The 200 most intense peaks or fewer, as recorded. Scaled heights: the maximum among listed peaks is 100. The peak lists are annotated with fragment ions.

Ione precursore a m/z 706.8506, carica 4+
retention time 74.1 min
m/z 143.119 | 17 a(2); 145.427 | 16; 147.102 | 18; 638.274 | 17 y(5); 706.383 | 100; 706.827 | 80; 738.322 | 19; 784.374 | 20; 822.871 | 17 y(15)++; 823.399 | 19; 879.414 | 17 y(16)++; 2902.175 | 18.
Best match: AVPVGEGAMAAIIGLEHGDVEAVC[+57.0215]MEAK - 60% / other - 40%

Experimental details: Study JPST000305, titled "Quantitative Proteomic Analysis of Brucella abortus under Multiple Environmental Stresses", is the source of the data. The sample was prepared from Brucella abortus. Sample details: strain: 104-M; material: cells. The digestion used trypsin. For these measurements the instrument was Q Exactive.